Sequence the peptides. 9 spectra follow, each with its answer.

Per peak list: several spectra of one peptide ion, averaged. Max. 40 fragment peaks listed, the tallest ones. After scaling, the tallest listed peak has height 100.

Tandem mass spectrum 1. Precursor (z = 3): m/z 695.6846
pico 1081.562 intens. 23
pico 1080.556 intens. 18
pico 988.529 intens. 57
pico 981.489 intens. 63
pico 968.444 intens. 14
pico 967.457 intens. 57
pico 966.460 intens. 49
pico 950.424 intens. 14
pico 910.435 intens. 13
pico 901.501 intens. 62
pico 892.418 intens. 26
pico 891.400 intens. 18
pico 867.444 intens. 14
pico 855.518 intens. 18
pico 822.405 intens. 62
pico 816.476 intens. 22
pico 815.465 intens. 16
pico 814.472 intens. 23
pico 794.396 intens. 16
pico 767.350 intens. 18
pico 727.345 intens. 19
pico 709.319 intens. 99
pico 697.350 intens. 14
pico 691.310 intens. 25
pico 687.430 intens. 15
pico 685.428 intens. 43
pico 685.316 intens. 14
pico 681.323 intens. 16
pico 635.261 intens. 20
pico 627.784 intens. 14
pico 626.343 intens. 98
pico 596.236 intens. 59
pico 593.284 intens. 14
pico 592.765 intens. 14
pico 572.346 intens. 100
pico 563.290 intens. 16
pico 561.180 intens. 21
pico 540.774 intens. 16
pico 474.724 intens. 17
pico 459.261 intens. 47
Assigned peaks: 459.261 [y4]; 572.346 [y5 +L]; 685.428 [y6 +L]; 814.472 [y7 +E]; 901.501 [y8 +S]; 988.529 [y9 +S]; 596.236 [b5]; 709.319 [b6 +L]; 822.405 [b7 +L]; 966.460 [b9 +SG]; 592.765 [b11^2 +MS]; 691.310 [b6-H2O]; 474.724 [b9-H2O^2]; 681.323 [a6]; 794.396 [a7]; 815.465 [y7 isotope]; 967.457 [b9 isotope]; 968.444 [b9 2nd isotope]
Top hit: HTQDNLLSGMSSELLVNAR
Match probability: 0.99

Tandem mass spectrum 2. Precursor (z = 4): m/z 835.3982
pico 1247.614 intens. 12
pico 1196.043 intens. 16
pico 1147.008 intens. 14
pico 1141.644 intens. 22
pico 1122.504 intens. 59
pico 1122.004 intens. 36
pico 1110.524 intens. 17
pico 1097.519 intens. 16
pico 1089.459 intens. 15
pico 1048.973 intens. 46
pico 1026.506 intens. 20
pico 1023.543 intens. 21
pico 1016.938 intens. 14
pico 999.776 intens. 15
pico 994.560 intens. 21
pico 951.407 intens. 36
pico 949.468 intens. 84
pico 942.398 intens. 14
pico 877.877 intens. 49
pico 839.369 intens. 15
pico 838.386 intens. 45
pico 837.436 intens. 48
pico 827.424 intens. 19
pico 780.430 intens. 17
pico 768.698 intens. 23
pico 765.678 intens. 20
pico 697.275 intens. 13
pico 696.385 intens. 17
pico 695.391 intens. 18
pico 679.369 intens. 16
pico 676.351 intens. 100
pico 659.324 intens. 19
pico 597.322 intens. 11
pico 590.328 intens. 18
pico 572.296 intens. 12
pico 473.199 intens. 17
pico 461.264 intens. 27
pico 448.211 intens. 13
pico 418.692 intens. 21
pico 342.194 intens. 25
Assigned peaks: 461.264 [y5]; 676.351 [y7 +SQ]; 418.692 [y8^2 +C[Carbamidomethyl]]; 949.468 [y9 +L]; 999.776 [y27^3]; 342.194 [b3 +IVE]; 597.322 [b6 +PGT]; 696.385 [b7 +V]; 1122.004 [b20^2]; 572.296 [y6-NH3]; 659.324 [y7-NH3]; 1122.504 [b20^2 isotope]
Top hit: IVEPGTVVDSEIC[Carbamidomethyl]HPAEFDFFLC[Carbamidomethyl]SQSGGIK
Match probability: 0.90

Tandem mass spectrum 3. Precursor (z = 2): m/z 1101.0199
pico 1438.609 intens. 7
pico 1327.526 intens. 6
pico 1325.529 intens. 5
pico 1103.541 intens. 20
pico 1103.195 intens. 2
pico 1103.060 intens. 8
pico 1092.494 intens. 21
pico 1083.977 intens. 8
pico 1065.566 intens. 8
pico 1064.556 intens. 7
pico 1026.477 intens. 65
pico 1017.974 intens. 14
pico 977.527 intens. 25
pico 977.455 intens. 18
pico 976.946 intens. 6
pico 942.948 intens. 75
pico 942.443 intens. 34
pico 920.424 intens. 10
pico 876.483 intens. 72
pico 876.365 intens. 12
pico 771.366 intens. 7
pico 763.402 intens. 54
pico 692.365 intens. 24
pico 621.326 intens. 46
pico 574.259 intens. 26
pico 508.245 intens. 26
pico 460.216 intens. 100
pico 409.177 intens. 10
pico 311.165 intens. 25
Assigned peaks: 460.216 [y4]; 574.259 [y5 +N]; 1325.529 [y12]; 1438.609 [y13 +I]; 409.177 [b4]; 508.245 [b5 +V]; 621.326 [b6 +I]; 692.365 [b7 +A]; 763.402 [b8 +A]; 876.483 [b9 +I]; 977.527 [b10 +T]; 1064.556 [b11 +S]; 976.946 [b19^2]; 1026.477 [b20^2 +V]; 1017.974 [b20-NH3^2]; 1092.494 [p-NH3^2]; 311.165 [internal-PNV]; 1065.566 [b11 isotope]
Top hit: HGDVVIAAITSC[Carbamidomethyl]TNTSNPNVM
Match probability: 0.99

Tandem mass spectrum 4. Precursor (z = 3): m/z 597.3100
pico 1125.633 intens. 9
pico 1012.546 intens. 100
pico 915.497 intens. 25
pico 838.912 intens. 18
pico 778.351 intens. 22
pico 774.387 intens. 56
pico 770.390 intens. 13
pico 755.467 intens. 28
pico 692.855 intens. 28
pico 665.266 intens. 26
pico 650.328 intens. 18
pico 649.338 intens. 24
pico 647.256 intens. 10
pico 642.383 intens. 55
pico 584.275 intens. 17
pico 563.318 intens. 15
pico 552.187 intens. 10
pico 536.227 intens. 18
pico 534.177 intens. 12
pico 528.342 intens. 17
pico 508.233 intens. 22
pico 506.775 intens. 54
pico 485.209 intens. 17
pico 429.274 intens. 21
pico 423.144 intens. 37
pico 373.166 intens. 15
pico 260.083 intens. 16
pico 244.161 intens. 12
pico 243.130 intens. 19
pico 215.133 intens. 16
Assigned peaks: 244.161 [y2 +PK]; 429.274 [y4 +GK]; 528.342 [y5 +V]; 642.383 [y6 +N]; 755.467 [y7 +I]; 915.497 [y8 +C[Carbamidomethyl]]; 1012.546 [y9 +P]; 506.775 [y9^2]; 1125.633 [y10 +L]; 563.318 [y10^2]; 649.338 [y12^2 +GD]; 692.855 [y13^2 +S]; 774.387 [y14^2 +Y]; 838.912 [y15^2 +E]; 243.130 [b2 +LE]; 665.266 [b6]; 778.351 [b7 +L]; 647.256 [b6-H2O]; 215.133 [a2]; 260.083 [internal-SGD]; 373.166 [internal-SGDL]; 423.144 [internal-YSGD]; 485.209 [internal-PC[Carbamidomethyl]IN]; 584.275 [internal-PC[Carbamidomethyl]INV]
Top hit: LEYSGDLPC[Carbamidomethyl]INVGKPK
Match probability: 0.99

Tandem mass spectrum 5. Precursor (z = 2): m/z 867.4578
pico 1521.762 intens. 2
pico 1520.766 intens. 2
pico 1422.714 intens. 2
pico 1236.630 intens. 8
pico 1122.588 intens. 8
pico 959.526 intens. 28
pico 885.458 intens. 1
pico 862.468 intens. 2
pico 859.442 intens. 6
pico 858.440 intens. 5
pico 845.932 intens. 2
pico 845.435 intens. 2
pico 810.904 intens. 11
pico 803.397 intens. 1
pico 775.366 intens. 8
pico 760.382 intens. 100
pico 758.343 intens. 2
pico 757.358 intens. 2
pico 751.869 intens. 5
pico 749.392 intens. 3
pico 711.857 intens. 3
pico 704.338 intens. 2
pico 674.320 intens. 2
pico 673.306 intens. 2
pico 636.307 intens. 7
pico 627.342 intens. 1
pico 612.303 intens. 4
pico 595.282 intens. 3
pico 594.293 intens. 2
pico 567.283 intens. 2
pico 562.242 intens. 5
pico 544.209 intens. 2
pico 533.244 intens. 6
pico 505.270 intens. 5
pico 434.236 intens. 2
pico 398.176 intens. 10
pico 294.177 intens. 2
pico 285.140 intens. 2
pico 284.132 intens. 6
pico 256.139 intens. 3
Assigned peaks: 434.236 [y3 +TWK]; 505.270 [y4 +A]; 636.307 [y5 +M]; 749.392 [y6 +L]; 862.468 [y7 +L]; 959.526 [y8 +P]; 1122.588 [y9 +Y]; 1236.630 [y10 +N]; 1422.714 [y11 +W]; 711.857 [y11^2]; 760.382 [y12^2 +P]; 810.904 [y13^2 +T]; 612.303 [b5]; 775.366 [b6 +Y]; 751.869 [y12-NH3^2]; 294.177 [b3-H2O]; 594.293 [b5-H2O]; 595.282 [b5-NH3]; 757.358 [b6-H2O]; 758.343 [b6-NH3]; 858.440 [p-H2O^2]; 256.139 [internal-PW-CO]; 284.132 [internal-PW]; 398.176 [internal-PWN]; 627.342 [internal-PLLMAT]; 285.140 [internal-PW isotope]
Top hit: ITPWNYPLLMATWK
Match probability: 0.99

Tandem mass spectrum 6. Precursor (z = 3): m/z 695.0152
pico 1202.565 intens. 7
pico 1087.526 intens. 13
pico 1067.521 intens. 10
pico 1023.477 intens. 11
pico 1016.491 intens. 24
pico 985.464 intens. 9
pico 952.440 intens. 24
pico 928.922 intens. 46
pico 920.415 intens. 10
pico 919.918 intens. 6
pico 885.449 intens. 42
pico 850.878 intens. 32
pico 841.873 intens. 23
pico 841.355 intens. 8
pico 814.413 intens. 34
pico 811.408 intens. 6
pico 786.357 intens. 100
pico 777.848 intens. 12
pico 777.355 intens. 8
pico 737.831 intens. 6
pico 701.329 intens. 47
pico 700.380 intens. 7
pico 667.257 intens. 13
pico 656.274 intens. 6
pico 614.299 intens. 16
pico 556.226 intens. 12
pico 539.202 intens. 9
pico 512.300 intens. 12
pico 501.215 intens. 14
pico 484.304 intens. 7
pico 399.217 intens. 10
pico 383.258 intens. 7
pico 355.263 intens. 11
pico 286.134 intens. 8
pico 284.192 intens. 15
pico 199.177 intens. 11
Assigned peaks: 501.215 [y4]; 614.299 [y5 +L]; 701.329 [y6 +S]; 814.413 [y7 +L]; 885.449 [y8 +A]; 1016.491 [y9 +M]; 1087.526 [y10 +A]; 737.831 [y14^2]; 786.357 [y15^2 +P]; 850.878 [y16^2 +E]; 928.922 [y18^2 +GV]; 985.464 [y19^2 +I]; 284.192 [b3 +IIG]; 383.258 [b4 +V]; 512.300 [b5 +E]; 811.408 [b8 +PSD]; 1067.521 [b11 +ANA]; 777.355 [y15-H2O^2]; 777.848 [y15-NH3^2]; 841.873 [y16-H2O^2]; 919.918 [y18-H2O^2]; 920.415 [y18-NH3^2]; 199.177 [a2]; 355.263 [a4]; 484.304 [a5]; 286.134 [internal-GVE]; 399.217 [internal-IGVE]; 556.226 [internal-PSDANA]
Top hit: IIGVEPSDANAMALSLC[Carbamidomethyl]HGK
Match probability: 0.99

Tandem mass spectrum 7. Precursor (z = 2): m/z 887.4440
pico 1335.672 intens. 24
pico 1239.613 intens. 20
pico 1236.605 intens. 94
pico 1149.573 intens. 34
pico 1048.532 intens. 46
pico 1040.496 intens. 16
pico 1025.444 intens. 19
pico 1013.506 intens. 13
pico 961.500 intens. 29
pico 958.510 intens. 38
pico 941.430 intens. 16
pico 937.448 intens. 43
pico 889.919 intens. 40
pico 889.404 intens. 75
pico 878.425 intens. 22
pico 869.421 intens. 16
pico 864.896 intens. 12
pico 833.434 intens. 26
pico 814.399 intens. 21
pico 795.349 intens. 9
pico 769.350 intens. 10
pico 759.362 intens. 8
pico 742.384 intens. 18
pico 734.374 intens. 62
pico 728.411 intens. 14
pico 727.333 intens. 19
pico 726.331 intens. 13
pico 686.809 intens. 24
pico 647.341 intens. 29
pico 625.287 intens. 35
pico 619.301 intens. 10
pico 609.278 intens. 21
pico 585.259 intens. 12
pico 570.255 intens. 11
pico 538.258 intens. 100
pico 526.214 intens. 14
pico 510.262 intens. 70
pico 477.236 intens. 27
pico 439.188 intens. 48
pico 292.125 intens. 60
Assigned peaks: 477.236 [y4]; 647.341 [y6 +GL]; 734.374 [y7 +S]; 833.434 [y8 +V]; 961.500 [y9 +Q]; 1048.532 [y10 +S]; 1149.573 [y11 +T]; 1236.605 [y12 +S]; 1335.672 [y13 +V]; 292.125 [b3 +GYA]; 439.188 [b4 +F]; 538.258 [b5 +V]; 625.287 [b6 +S]; 726.331 [b7 +T]; 941.430 [b9 +SQ]; 1040.496 [b10 +V]; 795.349 [b8-H2O]; 510.262 [a5]; 878.425 [p-H2O^2]
Top hit: GYAFVSTSQVSGLWGSK
Match probability: 0.99

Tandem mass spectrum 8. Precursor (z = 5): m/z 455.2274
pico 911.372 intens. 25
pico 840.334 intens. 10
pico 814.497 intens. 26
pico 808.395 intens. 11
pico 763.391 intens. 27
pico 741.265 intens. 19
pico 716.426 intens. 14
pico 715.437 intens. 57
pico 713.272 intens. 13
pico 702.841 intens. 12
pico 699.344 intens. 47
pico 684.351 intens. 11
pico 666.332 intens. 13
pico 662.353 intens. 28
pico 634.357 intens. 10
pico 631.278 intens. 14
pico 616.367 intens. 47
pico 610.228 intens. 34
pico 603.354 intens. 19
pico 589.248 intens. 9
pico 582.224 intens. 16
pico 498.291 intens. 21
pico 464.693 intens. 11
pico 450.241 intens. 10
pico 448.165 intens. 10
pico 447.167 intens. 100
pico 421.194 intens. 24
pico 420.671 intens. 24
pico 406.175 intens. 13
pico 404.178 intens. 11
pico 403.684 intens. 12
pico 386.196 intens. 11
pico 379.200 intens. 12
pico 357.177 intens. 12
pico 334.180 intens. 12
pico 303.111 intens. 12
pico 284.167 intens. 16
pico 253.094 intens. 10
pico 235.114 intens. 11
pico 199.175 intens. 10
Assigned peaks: 284.167 [y2 +HK]; 498.291 [y4 +TL]; 447.167 [b4]; 610.228 [b5 +Y]; 741.265 [b6 +M]; 840.334 [b7 +V]; 420.671 [b7^2]; 911.372 [b8 +A]; 582.224 [a5]; 713.272 [a6]; 379.200 [internal-QLH]; 450.241 [internal-AQLH]; 448.165 [b4 isotope]
Top hit: HDGHYMVAQLHPTWTTLHK
Match probability: 0.90

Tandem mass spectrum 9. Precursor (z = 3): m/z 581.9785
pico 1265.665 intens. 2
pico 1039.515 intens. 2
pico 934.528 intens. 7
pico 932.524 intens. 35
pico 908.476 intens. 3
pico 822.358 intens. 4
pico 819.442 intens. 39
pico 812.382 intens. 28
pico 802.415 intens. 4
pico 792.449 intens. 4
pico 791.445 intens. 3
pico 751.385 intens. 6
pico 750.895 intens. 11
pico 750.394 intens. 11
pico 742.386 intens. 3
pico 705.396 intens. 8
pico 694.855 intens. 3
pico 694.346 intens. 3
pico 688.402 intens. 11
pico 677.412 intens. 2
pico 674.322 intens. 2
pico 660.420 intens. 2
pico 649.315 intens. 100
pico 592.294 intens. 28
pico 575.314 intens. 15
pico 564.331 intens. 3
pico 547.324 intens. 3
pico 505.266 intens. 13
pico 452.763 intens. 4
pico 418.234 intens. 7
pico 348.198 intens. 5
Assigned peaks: 418.234 [y4]; 505.266 [y5 +S]; 592.294 [y6 +S]; 649.315 [y7 +G]; 812.382 [y8 +Y]; 1039.515 [y10 +NI]; 1265.665 [y12 +LL]; 750.394 [y14^2 +PH]; 705.396 [b6]; 819.442 [b7 +N]; 932.524 [b8 +I]; 802.415 [b7-NH3]; 677.412 [a6]; 791.445 [a7]; 348.198 [internal-PHL]; 575.314 [internal-PHLLN]; 688.402 [internal-PHLLNI]; 750.895 [y14^2 isotope]; 751.385 [y14^2 2nd isotope]
Top hit: IMPHLLNIYGSSATAR
Match probability: 0.99

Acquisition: The biological source of the sample is Zea mays. Fragmentation = CID.